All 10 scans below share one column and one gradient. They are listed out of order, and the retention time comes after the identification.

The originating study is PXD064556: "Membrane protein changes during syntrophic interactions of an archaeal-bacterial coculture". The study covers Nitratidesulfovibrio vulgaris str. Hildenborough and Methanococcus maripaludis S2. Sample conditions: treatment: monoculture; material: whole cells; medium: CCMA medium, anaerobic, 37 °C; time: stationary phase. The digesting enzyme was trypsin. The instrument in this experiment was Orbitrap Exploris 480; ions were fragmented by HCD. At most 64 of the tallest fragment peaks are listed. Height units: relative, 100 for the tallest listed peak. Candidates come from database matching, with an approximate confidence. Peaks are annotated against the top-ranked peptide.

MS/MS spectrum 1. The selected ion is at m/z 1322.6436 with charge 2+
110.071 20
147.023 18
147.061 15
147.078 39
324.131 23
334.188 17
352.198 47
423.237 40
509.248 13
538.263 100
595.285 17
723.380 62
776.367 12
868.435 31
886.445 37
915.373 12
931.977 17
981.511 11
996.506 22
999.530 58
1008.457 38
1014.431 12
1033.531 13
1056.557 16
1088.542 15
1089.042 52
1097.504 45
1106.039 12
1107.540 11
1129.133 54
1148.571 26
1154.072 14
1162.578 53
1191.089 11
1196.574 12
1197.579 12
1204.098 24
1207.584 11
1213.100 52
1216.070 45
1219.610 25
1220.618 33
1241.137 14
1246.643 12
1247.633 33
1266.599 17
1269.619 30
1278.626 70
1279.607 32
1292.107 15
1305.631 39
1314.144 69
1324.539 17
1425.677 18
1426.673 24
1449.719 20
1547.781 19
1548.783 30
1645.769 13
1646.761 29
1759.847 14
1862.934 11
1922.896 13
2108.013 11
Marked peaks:
mz,ion
1097.50,y10
1196.57,y11
1425.68,y14
1645.77,y16
352.20,b3
423.24,b4
538.26,b5
595.29,b6
723.38,b7
886.45,b8
999.53,b9
1056.56,b10
1219.61,b11
1547.78,b15
1088.54,b21^2
334.19,b3-H2O
868.44,b8-H2O
981.51,b9-H2O
1204.10,b23-NH3^2
1269.62,b24-NH3^2
1314.14,prec-NH3^2
324.13,internal HAD
110.07,Imm-H
1197.58,y11 M+1
1220.62,b11 M+1
1426.67,y14 M+1
1548.78,b15 M+1
Proposed peptide: ITHADGKYLGYGTAVKADEGQFTMA
Chance of being right: 99%
RT: 26.1 min

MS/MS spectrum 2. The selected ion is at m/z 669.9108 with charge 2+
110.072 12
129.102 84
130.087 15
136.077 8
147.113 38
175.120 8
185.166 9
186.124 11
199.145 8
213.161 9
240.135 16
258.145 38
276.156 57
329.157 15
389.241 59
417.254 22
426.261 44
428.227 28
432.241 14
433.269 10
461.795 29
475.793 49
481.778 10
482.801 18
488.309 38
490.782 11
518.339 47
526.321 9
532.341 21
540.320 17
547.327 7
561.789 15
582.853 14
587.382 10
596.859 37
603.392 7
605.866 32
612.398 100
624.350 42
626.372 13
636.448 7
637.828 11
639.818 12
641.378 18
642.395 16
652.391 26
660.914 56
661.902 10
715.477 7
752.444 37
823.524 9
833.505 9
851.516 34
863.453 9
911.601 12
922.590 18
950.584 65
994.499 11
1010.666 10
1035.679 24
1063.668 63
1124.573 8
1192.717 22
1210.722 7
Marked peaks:
mz,ion
147.11,y1
276.16,y2
389.24,y3
488.31,y4
587.38,y5
715.48,y6
911.60,y8
1010.67,y9
612.40,y11^2
329.16,b3
428.23,b4
624.35,b6
752.44,b7
851.52,b8
426.26,b8^2
950.58,b9
475.79,b9^2
1063.67,b10
532.34,b10^2
1192.72,b11
596.86,b11^2
129.10,y1-H2O
130.09,y1-NH3
258.15,y2-H2O
603.39,y11-H2O^2
833.51,b8-H2O
417.25,b8-H2O^2
823.52,a8
922.59,a9
1035.68,a10
660.91,prec-H2O^2
185.17,internal VI-CO
199.15,internal VV
213.16,internal VI
636.45,internal PVKVVI
Proposed peptide: DGRVPVKVVIEK
Chance of being right: 99%
RT: 15.5 min

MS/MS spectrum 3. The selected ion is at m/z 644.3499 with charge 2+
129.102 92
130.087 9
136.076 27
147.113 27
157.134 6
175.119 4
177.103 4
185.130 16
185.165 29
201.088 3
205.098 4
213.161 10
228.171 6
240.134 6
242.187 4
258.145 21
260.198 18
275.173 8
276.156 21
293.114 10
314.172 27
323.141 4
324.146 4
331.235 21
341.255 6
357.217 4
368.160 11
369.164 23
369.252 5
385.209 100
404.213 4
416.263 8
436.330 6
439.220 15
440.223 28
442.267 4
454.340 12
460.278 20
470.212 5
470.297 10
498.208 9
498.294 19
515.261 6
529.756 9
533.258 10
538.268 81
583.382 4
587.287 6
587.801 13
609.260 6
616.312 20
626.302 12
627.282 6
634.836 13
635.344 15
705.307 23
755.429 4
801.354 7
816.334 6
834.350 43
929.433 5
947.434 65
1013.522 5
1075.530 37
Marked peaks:
mz,ion
147.11,y1
275.17,y2
404.21,y3
533.26,y4
705.31,y6
834.35,y7
947.43,y8
1075.53,y9
538.27,y9^2
587.80,y10^2
213.16,b2
341.26,b3
454.34,b4
583.38,b5
755.43,b7
1013.52,b9
129.10,y1-H2O
130.09,y1-NH3
258.15,y2-NH3
816.33,y7-H2O
529.76,y9-NH3^2
436.33,b4-H2O
185.17,a2
635.34,prec-H2O^2
228.17,internal VK
242.19,internal KL
470.30,internal VKLE
Proposed peptide: LVKLEGDEEQK
Chance of being right: 90%
RT: 11.4 min

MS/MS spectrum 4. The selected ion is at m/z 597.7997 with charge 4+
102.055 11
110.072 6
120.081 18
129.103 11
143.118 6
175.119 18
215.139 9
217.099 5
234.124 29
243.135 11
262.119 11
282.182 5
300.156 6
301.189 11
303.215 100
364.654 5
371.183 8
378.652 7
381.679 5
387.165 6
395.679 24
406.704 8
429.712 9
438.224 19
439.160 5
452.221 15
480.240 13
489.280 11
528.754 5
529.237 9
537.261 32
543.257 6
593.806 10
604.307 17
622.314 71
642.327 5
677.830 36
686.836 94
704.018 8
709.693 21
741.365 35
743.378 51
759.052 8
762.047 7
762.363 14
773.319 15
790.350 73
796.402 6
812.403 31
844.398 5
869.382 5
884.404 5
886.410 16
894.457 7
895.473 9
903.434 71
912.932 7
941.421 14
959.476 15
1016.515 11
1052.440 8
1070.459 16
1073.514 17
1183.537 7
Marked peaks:
mz,ion
175.12,y1
303.22,y2
489.28,y4
604.31,y5
741.37,y6
371.18,y6^2
812.40,y7
406.70,y7^2
959.48,y8
480.24,y8^2
1073.51,y9
537.26,y9^2
593.81,y10^2
622.31,y11^2
686.84,y12^2
743.38,y13^2
709.69,y18^3
262.12,b2
790.35,b6
395.68,b6^2
903.43,b7
452.22,b7^2
1016.52,b8
528.75,y9-NH3^2
677.83,y12-H2O^2
773.32,b6-NH3
387.17,b6-NH3^2
886.41,b7-NH3
234.12,a2
215.14,internal EL-CO
243.14,internal EL
300.16,internal IEG
439.16,internal HDAD
529.24,internal ERNE
102.06,Imm-E
110.07,Imm-H
120.08,Imm-F
Proposed peptide: NFERNELIEGINFAHDADKR
Chance of being right: 99%
RT: 27.9 min

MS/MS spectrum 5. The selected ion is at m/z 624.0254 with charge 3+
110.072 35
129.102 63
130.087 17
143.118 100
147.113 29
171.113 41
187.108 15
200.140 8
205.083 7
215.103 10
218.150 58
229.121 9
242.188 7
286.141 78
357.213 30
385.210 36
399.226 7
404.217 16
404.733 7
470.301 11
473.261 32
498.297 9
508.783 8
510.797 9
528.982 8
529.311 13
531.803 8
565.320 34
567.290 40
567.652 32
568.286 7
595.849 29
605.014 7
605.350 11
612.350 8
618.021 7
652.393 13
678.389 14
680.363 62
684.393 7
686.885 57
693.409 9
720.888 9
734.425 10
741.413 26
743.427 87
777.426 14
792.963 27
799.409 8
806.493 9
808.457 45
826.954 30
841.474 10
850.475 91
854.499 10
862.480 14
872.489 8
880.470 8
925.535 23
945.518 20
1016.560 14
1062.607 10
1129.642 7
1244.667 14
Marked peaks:
mz,ion
147.11,y1
218.15,y2
404.22,y4
680.36,y6
808.46,y7
404.73,y7^2
945.52,y8
473.26,y8^2
1016.56,y9
508.78,y9^2
1129.64,y10
565.32,y10^2
1244.67,y11
686.89,y12^2
743.43,y13^2
792.96,y14^2
850.48,y15^2
605.01,y16^3
171.11,b2
286.14,b3
385.21,b4
498.30,b5
741.41,b7
854.50,b8
925.54,b9
1062.61,b10
531.80,b10^2
595.85,b11^2
652.39,b12^2
826.95,b15^2
862.48,b16^2
129.10,y1-H2O
130.09,y1-NH3
200.14,y2-H2O
734.43,y13-H2O^2
841.47,y15-H2O^2
143.12,a2
357.21,a4
470.30,a5
618.02,prec-H2O^3
187.11,internal DV-CO
215.10,internal DV
229.12,internal LD
242.19,internal LK
110.07,Imm-H
605.35,y16^3 M+1
Proposed peptide: GLDVLKDIAHKLYGEAK
Chance of being right: 99%
RT: 35.3 min

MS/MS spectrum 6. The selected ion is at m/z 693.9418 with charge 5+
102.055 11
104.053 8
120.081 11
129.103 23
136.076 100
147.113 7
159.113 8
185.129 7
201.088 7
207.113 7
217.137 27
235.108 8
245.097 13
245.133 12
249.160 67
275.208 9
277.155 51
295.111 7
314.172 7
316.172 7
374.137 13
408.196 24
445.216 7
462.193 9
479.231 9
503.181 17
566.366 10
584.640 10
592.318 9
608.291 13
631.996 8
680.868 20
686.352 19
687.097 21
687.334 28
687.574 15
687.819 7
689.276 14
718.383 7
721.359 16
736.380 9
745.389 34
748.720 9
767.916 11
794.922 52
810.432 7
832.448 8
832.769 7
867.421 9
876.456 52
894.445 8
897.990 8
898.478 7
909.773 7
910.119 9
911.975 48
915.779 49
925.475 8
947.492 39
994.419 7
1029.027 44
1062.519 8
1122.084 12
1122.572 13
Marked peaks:
mz,ion
147.11,y1
275.21,y2
566.37,y4
810.43,y6
925.48,y7
1062.52,y8
680.87,y11^2
745.39,y12^2
794.92,y13^2
876.46,y14^2
584.64,y14^3
911.98,y15^2
947.49,y16^2
632.00,y16^3
1029.03,y17^2
686.35,y17^3
1122.08,y19^2
915.78,y23^3
277.16,b2
408.20,b3
592.32,b5
721.36,b6
129.10,y1-H2O
736.38,y12-H2O^2
249.16,a2
185.13,internal IA
201.09,internal AE
207.11,internal YA-CO
217.14,internal MI-CO
235.11,internal YA
245.10,internal PM(+15.99)
245.13,internal MI
295.11,internal YM
314.17,internal IAE
316.17,internal MIA
374.14,internal EPM(+15.99)
445.22,internal MIAE
479.23,internal YMIA
503.18,internal EPM(+15.99)E
102.06,Imm-E
104.05,Imm-M
136.08,Imm-Y
Proposed peptide: LYMIAEPM(+15.99)EESVYAAYVEGKLHDEDYKKK
Chance of being right: 99%
RT: 31.9 min

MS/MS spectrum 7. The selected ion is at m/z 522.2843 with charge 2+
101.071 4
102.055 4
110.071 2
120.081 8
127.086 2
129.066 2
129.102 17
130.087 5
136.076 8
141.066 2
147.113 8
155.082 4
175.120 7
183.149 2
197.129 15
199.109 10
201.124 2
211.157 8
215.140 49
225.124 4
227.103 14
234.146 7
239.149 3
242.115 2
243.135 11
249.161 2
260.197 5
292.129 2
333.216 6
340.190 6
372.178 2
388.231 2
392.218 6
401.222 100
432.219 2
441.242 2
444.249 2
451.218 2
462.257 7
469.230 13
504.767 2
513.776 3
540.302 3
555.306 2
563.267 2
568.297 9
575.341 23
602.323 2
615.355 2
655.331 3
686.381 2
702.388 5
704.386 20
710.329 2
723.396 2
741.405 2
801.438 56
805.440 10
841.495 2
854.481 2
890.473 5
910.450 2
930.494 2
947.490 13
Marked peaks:
mz,ion
147.11,y1
234.15,y2
333.22,y3
462.26,y4
575.34,y5
704.39,y6
801.44,y7
401.22,y7^2
243.14,b2
340.19,b3
469.23,b4
129.10,y1-H2O
130.09,y1-NH3
444.25,y4-H2O
686.38,y6-H2O
392.22,y7-H2O^2
225.12,b2-H2O
451.22,b4-H2O
102.06,a1
215.14,a2
513.78,prec-NH3^2
199.11,internal PE-CO
227.10,internal PE
372.18,internal ELE
568.30,internal PELEV
655.33,internal PELEVS
Proposed peptide: ELPELEVSK
Chance of being right: 99%
Another precursor seems to contribute: ARAQQVSIFMGAER, charge 3, m/z 521.94; its peaks: y1 175.12, y4 432.22, b5 555.31, y5 563.27, y6 710.33, b7 741.41, y8 910.45
RT: 23.8 min

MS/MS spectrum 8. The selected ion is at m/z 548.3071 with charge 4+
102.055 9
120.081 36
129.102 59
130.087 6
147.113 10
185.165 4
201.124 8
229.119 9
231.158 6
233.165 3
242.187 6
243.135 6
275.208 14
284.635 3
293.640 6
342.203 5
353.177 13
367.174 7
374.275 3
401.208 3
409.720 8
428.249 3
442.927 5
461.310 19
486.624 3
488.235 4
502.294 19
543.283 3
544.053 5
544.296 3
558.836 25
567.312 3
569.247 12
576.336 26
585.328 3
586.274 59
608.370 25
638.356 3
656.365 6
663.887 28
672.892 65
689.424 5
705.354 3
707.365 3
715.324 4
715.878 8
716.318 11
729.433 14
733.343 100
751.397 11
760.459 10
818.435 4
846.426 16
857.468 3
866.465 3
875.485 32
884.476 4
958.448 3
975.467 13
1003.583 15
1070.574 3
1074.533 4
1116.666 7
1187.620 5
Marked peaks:
mz,ion
147.11,y1
275.21,y2
374.28,y3
461.31,y4
231.16,y4^2
576.34,y5
689.42,y6
760.46,y7
875.49,y8
1003.58,y9
502.29,y9^2
1116.67,y10
558.84,y10^2
608.37,y11^2
672.89,y12^2
729.43,y13^2
486.62,y13^3
586.27,b4
293.64,b4^2
733.34,b5
367.17,b5^2
846.43,b6
975.47,b7
488.24,b7^2
1074.53,b8
1187.62,b9
715.88,b11^2
751.40,b12^2
129.10,y1-H2O
130.09,y1-NH3
857.47,y8-H2O
663.89,y12-H2O^2
569.25,b4-NH3
284.64,b4-H2O^2
716.32,b5-NH3
958.45,b7-NH3
707.37,b11-NH3^2
818.44,a6
544.05,prec-NH3^4
201.12,internal EV-CO
229.12,internal EV
242.19,internal LK
243.14,internal IE
342.20,internal IEV
428.25,internal LKDA
102.06,Imm-E
120.08,Imm-F
Proposed peptide: QRWDFIEVLKDALDSVKK
Chance of being right: 99%
RT: 48.5 min

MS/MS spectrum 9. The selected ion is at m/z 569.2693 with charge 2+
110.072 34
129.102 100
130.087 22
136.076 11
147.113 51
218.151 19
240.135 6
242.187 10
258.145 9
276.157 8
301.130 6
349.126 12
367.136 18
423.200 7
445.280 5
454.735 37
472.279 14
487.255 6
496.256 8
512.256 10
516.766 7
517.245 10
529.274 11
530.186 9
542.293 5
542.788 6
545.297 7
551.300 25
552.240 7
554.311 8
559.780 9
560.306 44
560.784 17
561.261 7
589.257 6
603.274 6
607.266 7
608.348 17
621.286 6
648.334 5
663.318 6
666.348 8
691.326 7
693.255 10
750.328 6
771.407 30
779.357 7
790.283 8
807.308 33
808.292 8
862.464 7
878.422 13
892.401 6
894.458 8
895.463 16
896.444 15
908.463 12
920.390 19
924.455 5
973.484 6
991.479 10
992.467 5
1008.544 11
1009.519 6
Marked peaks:
mz,ion
147.11,y1
218.15,y2
445.28,y4
608.35,y5
771.41,y6
908.46,y7
454.74,y7^2
512.26,y8^2
367.14,b3
693.26,b5
807.31,b6
920.39,b7
129.10,y1-H2O
130.09,y1-NH3
349.13,b3-H2O
790.28,b6-NH3
892.40,a7
110.07,Imm-H
136.08,Imm-Y
Proposed peptide: NDHYYNLAK
Chance of being right: 99%
RT: 13.2 min

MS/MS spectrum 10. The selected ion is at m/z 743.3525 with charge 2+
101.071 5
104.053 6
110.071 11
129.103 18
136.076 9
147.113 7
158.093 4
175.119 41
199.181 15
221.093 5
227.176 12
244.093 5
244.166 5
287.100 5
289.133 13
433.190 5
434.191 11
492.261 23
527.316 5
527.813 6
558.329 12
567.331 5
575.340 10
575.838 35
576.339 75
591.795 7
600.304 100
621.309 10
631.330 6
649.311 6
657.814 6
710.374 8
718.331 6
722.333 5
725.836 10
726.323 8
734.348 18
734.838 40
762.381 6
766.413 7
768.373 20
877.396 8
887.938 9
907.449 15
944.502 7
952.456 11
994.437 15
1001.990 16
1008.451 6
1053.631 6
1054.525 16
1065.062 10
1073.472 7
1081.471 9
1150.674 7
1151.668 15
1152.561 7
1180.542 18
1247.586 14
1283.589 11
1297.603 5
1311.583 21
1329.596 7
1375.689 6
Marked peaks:
mz,ion
175.12,y1
492.26,y4
621.31,y5
768.37,y6
600.30,y9^2
657.81,y10^2
287.10,b3
718.33,b6
994.44,b8
1081.47,b9
1180.54,b10
1311.58,b11
158.09,y1-NH3
289.13,y2-NH3
907.45,y7-NH3
1054.53,y8-NH3
591.80,y9-NH3^2
1297.60,y10-NH3
649.31,y10-NH3^2
1283.59,a11
734.35,prec-H2O^2
734.84,prec-NH3^2
244.09,internal DQ
101.07,Imm-Q
104.05,Imm-M
Proposed peptide: GNDQFRFESVMR
Chance of being right: 99%
Another precursor seems to contribute: LLVEGENVKGAEIDMGYVHR, charge 3, m/z 743.72; its peaks: b2 227.18, y5 631.33, y7 877.40, y11 1247.59, y12 1375.69
RT: 26.2 min